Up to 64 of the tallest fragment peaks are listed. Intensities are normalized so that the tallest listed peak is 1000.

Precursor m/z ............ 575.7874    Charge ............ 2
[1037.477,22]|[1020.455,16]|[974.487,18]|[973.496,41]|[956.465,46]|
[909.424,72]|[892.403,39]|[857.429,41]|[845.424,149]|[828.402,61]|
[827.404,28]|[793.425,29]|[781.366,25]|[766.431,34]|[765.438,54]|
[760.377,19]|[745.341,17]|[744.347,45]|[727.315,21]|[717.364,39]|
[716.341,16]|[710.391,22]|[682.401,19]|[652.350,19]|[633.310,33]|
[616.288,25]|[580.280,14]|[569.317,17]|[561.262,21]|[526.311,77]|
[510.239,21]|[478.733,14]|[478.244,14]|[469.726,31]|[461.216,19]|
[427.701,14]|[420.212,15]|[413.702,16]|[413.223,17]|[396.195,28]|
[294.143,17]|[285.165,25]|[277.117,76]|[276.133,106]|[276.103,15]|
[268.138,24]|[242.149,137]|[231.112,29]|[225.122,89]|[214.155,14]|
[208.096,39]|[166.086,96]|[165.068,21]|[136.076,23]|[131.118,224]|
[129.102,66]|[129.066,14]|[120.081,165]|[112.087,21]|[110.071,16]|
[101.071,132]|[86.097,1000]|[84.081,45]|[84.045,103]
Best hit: IQQRPSM(ox)QF
Estimated probability: 0.99
Modifications: oxidation on M7
Molecular formula: C49H79N15O15S
Calculated mass: 1149.5601 Da
Matched intensity: 70%
Bonds covered: 7 of 8
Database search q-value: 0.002
Protein match: Protein zyg-11 homolog B (ZYG11B, Q9C0D3)
Protein positions: 288-296
Protein's organism: Homo sapiens
Neutral mass: 1149.560 Da
Order taken from the database: P5-S6
Assigned peaks: y1 166.09; y2 294.14; y6 781.37; y7 909.42; y8 1037.48; b2 242.15; b4 526.31; b6 710.39; b7 857.43; y2-H2O 276.13; y2-NH3 277.12; y5-CH4SO 561.26; y6-CH4SO 717.36; y7-CH4SO 845.42; y7-NH3 892.40; y8-NH3 1020.46; y8-H2O^2+ 510.24; b2-NH3 225.12; b7-CH4SO 793.43; b7-H2O^2+ 420.21; a2 214.16; a6 682.40; M(ox)Q internal 276.10; QR internal 285.17; QQR internal 413.22; Imm-Q-NH3 84.05; Imm-L/I 86.10; Imm-Q 101.07; Imm-R-NH3 112.09; Imm-F 120.08

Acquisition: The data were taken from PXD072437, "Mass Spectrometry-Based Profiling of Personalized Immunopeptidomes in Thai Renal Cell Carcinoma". Species: Homo sapiens. The sample: material: kidney tumour tissue; clinical group: renal cell carcinoma; extract: HLA class I immunopeptides (W6/32 immunoprecipitation); fraction: 2. The peptides went into the measurement without being digested by a protease. Instrument | Q Exactive HF.